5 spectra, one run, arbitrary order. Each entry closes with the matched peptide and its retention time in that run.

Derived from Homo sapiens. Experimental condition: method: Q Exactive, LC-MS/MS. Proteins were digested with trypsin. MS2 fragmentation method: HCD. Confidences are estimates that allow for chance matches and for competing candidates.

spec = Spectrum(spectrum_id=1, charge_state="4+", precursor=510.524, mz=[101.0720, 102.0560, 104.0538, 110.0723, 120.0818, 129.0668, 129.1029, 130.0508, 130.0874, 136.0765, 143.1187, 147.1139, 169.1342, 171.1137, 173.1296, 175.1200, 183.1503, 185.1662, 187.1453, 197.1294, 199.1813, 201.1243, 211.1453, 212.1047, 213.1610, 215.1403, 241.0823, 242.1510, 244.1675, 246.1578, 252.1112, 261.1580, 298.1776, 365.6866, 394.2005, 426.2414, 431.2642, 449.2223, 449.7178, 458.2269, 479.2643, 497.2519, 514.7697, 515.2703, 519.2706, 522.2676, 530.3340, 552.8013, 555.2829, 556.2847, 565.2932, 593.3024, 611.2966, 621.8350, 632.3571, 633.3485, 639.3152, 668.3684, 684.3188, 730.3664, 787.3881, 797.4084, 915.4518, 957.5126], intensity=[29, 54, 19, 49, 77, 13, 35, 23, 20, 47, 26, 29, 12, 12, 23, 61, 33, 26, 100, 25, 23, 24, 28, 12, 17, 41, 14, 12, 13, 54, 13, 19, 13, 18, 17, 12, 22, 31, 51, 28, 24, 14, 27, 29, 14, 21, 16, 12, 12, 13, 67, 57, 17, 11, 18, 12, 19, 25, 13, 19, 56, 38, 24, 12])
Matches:
#1 IPLSQEEITLQGHAFEAR (firm)
Assigned peaks: 101.0720 (immonium Q), 102.0560 (immonium E), 110.0723 (immonium H), 120.0818 (immonium F), 173.1296 (int(LS-CO)), 175.1200 (y1), 183.1503 (a2), 187.1453 (int(IT-CO)), 197.1294 (int(IT-H2O)), 201.1243 (int(LS)), 211.1453 (b2), 215.1403 (int(IT)), 242.1510 (int(LQ)), 246.1578 (y2), 298.1776 (int(PLS)), 365.6866 (y6++), 394.2005 (y7++), 449.2223 (y8-H2O++), 449.7178 (y8-NH3++), 458.2269 (y8++), 514.7697 (y9++), 515.2703 (y9++ 13C), 522.2676 (y4), 555.2829 (int(PLSQE)), 556.2847 (y10-H2O++), 565.2932 (y10++), 593.3024 (y5), 621.8350 (y11++), 668.3684 (b6), 684.3188 (int(PLSQEE)), 730.3664 (y6), 787.3881 (y7), 797.4084 (b7), 915.4518 (y8)
Eluted at 112.7 min

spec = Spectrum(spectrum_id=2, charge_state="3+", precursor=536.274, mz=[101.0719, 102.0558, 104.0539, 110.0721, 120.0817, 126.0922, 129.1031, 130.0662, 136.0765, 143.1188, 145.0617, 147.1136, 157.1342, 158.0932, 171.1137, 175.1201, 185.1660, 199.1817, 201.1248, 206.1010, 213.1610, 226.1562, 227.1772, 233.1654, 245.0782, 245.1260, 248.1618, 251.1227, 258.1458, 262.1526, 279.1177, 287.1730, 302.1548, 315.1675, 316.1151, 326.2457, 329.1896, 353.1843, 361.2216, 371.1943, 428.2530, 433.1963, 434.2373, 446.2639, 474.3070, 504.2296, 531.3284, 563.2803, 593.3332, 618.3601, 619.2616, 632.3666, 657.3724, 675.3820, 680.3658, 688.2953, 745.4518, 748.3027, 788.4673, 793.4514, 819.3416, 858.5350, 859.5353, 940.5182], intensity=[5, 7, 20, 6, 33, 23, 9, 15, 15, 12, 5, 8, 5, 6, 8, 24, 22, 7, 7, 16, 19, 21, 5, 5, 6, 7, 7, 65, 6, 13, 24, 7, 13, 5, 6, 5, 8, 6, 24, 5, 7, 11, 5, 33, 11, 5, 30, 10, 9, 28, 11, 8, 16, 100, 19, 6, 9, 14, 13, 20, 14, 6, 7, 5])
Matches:
#1 [Acetyl]-KMMADEALGSGLVSR (firm)
Assigned peaks: 102.0558 (immonium E), 104.0539 (immonium M), 143.1188 (a1), 145.0617 (int(GS)), 158.0932 (y1-NH3), 171.1137 (b1), 175.1201 (y1), 185.1660 (int(LV-CO)), 213.1610 (int(LV)), 245.0782 (int(DE)), 245.1260 (y2-NH3), 258.1458 (int(LGS)), 262.1526 (y2), 302.1548 (b2), 315.1675 (int(LGSG)), 316.1151 (int(ADE)), 329.1896 (y7-H2O++), 361.2216 (y3), 371.1943 (int(EALG)), 433.1963 (b3), 474.3070 (y4), 504.2296 (b4), 531.3284 (y5), 618.3601 (y6), 619.2616 (b5), 657.3724 (y7-H2O), 675.3820 (y7), 748.3027 (b6), 788.4673 (y8), 819.3416 (b7)
Eluted at 110.0 min

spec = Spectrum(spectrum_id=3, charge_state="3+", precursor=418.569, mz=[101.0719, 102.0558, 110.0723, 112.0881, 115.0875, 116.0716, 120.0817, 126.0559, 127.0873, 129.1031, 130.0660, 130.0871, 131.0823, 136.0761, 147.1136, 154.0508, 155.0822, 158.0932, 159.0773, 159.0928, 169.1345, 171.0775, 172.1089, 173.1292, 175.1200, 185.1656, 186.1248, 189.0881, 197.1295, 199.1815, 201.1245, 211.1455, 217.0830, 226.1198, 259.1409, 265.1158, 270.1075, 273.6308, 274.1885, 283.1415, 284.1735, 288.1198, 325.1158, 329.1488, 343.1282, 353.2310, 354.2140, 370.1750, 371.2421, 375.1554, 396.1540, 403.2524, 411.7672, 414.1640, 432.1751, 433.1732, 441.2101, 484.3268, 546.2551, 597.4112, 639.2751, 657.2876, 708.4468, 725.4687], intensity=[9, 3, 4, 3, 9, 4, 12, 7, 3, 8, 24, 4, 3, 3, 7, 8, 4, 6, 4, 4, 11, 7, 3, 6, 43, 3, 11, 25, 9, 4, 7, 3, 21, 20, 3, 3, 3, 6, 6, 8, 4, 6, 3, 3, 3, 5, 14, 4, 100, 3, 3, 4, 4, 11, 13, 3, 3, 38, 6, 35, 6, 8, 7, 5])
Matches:
#1 SEASGPQLLPVR (firm)
Assigned peaks: 101.0719 (immonium Q), 102.0558 (immonium E), 112.0881 (immonium R-NH3), 127.0873 (int(GP-CO)), 131.0823 (int(AS-CO)), 155.0822 (int(GP)), 158.0932 (y1-NH3), 159.0773 (int(AS)), 169.1345 (int(PV-CO)), 175.1200 (y1), 186.1248 (y3++), 189.0881 (a2), 197.1295 (int(PV)), 211.1455 (int(LP)), 217.0830 (b2), 226.1198 (int(PQ)), 270.1075 (b3-H2O), 274.1885 (y2), 283.1415 (int(GPQ)), 288.1198 (b3), 353.2310 (y3-H2O), 354.2140 (y3-NH3), 370.1750 (int(SGPQ)), 371.2421 (y3), 375.1554 (b4), 403.2524 (y7-NH3++), 411.7672 (y7++), 414.1640 (b5-H2O), 432.1751 (b5), 484.3268 (y4), 597.4112 (y5), 639.2751 (b7-H2O), 657.2876 (b7), 708.4468 (y6-NH3), 725.4687 (y6)
Eluted at 70.7 min

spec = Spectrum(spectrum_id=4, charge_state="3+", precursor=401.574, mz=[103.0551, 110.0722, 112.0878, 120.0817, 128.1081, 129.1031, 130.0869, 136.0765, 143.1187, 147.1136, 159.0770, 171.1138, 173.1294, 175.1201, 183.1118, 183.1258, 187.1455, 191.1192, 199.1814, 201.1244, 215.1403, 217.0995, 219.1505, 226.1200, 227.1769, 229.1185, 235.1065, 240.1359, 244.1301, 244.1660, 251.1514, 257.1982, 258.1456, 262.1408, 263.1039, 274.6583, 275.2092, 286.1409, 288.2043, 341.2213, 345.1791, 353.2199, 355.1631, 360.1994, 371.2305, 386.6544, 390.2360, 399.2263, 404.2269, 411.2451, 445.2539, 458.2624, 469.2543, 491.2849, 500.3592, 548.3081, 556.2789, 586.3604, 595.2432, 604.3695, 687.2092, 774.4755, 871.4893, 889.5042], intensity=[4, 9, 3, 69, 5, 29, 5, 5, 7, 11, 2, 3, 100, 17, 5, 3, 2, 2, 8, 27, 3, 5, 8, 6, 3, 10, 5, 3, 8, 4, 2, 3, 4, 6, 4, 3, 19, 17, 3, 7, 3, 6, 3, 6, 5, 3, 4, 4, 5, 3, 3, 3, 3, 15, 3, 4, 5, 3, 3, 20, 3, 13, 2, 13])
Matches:
#1 SLIDGILTN[Deamidated]KK (firm)
Assigned peaks: 129.1031 (y1-H2O), 130.0869 (y1-NH3), 143.1187 (int(GI-CO)), 147.1136 (y1), 171.1138 (int(GI)), 173.1294 (a2), 183.1118 (b2-H2O), 187.1455 (int(LT-CO)), 199.1814 (int(LI-CO)), 201.1244 (b2), 215.1403 (int(LT)), 227.1769 (int(LI)), 229.1185 (int(ID)), 244.1301 (int(N[Deamidated]K)), 257.1982 (y2-H2O), 275.2092 (y2), 286.1409 (int(IDG)), 345.1791 (int(TN[Deamidated]K)), 390.2360 (y3), 399.2263 (int(LIDG)), 445.2539 (y8++), 458.2624 (int(LTN[Deamidated]K)), 491.2849 (y4), 586.3604 (y5-H2O), 604.3695 (y5), 774.4755 (y7), 871.4893 (y8-H2O), 889.5042 (y8)
Eluted at 90.5 min

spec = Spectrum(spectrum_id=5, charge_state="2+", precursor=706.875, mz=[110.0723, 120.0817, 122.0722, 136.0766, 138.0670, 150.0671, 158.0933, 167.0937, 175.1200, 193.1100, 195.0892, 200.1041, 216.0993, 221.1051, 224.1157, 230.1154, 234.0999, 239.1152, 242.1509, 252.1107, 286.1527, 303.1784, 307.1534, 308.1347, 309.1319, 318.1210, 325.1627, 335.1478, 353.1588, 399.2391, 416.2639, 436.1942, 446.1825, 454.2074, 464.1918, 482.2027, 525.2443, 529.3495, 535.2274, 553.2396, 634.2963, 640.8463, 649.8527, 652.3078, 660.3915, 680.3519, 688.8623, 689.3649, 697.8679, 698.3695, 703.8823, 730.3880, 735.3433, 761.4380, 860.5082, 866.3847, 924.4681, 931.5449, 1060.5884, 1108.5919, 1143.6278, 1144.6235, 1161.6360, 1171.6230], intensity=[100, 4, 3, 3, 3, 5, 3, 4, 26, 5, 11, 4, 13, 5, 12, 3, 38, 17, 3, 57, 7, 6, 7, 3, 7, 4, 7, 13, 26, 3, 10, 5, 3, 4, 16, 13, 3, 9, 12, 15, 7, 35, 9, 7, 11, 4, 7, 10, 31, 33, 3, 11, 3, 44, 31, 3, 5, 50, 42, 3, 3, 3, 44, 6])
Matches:
#1 GGHTEAVTMLLQR (firm)
Assigned peaks: 110.0723 (immonium H), 158.0933 (y1-NH3), 167.0937 (int(GH-CO)), 175.1200 (y1), 195.0892 (int(GH)), 221.1051 (int(HT-H2O)), 224.1157 (a3), 234.0999 (b3-H2O), 239.1152 (int(HT)), 242.1509 (int(LQ)), 252.1107 (b3), 286.1527 (y2-NH3), 303.1784 (y2), 325.1627 (a4), 335.1478 (b4-H2O), 353.1588 (b4), 399.2391 (y3-NH3), 416.2639 (y3), 454.2074 (a5), 464.1918 (b5-H2O), 482.2027 (b5), 525.2443 (a6), 529.3495 (y4), 535.2274 (b6-H2O), 553.2396 (b6), 634.2963 (b7-H2O), 640.8463 (y11-H2O++), 649.8527 (y11++), 652.3078 (b7), 660.3915 (y5), 697.8679 (p-H2O++), 698.3695 (p-H2O++ 13C), 735.3433 (b8-H2O), 761.4380 (y6), 860.5082 (y7), 866.3847 (b9-H2O), 931.5449 (y8), 1060.5884 (y9), 1143.6278 (y10-H2O), 1144.6235 (y10-H2O 13C), 1161.6360 (y10)
Eluted at 66.5 min